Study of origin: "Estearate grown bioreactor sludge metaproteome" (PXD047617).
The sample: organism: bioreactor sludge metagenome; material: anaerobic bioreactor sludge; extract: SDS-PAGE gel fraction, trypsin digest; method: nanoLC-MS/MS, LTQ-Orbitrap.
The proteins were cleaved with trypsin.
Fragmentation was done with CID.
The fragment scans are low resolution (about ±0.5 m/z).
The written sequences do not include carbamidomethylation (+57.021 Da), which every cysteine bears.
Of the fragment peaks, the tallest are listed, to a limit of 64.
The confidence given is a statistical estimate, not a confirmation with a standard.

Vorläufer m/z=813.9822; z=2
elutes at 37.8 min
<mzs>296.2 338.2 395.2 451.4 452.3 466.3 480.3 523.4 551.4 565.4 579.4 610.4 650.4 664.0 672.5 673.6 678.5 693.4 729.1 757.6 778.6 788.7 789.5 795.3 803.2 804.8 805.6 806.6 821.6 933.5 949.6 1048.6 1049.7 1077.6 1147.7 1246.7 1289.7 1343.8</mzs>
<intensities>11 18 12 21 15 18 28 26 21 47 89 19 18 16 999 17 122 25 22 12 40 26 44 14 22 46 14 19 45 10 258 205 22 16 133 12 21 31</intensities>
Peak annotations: 451.4 (y3+ +IYR), 821.6 (y7+), 949.6 (y8+ +Q), 1048.6 (y9+ +V), 1147.7 (y10+ +V), 1343.8 (y12+ +PV), 672.5 (y12++), 729.1 (y13++ +I), 480.3 (b5+), 579.4 (b6+ +V), 678.5 (b7+ +V), 806.6 (b8+ +Q), 1077.6 (b11+ +PSS), 1289.7 (b13+ +VI), 565.4 (y10-H2O++), 788.7 (b8-H2O+), 789.5 (b8-NH3+), 551.4 (a6+), 778.6 (a8+)
First choice: LGIPVVVQPSSVIYR
How sure: 99%
Elemental formula: C76H127N19O20
Theoretical neutral mass: 1625.9505 Da
Error: -0.4 ppm
Bond coverage: 9 of 14
Stretches of unproven order: L1-G2, P4-V5, P9-S11, Y14-R15